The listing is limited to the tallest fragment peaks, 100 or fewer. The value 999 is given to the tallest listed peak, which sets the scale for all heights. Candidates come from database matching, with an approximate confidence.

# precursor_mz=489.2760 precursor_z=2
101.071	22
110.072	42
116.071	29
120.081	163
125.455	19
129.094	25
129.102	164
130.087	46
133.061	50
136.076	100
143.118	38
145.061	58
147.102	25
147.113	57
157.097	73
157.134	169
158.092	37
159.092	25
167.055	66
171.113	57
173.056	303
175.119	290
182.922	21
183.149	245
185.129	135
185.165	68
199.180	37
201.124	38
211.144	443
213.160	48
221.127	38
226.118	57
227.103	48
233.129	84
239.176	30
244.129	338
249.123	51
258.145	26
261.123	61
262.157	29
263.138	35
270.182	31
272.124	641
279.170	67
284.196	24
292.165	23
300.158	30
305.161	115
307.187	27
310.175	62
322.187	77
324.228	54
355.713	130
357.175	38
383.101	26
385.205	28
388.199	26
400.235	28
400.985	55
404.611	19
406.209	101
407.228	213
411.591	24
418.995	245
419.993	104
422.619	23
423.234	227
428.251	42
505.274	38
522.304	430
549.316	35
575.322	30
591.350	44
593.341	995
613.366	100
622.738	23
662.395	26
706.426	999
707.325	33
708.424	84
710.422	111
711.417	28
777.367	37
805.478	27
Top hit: DGVLAVTFR
Match confidence: very strong
Lower-ranked matches: none in contention
Mods: none; Molecular formula: C44H72N12O13; Calculated mass: 976.5342 Da; Mass error: +3.3 ppm; Observed mass: 976.537 Da; Stretches of unproven order: D1-G2
Assigned peaks:
- 120.081: imm F
- 129.102: internal GV-CO
- 143.118: internal AV-CO
- 145.061: a_2
- 157.097: internal GV
- 157.134: internal LA-CO
- 158.092: y_1-NH3
- 171.113: internal AV
- 173.056: b_2
- 175.119: y_1
- 185.129: internal LA
- 185.165: internal VL-CO
- 201.124: internal VT
- 213.160: internal VL
- 221.127: internal TF-CO
- 244.129: a_3
- 249.123: internal TF
- 270.182: internal GVL
- 272.124: b_3
- 284.196: internal VLA
- 305.161: y_2-NH3
- 322.187: y_2
- 385.205: b_4
- 406.209: y_3-NH3
- 423.234: y_3
- 505.274: y_4-NH3
- 522.304: y_4
- 593.341: y_5
- 706.426: y_6

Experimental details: Derived from Chlamydomonas reinhardtii. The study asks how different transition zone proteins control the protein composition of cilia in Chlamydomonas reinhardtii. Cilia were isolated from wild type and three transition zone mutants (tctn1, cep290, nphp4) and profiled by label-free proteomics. Sample conditions: strain: 21gr (CC-1690, mt+); genotype: wild type; material: cilia. Protease for the digest: trypsin. Acquisition: HCD on Q Exactive HF.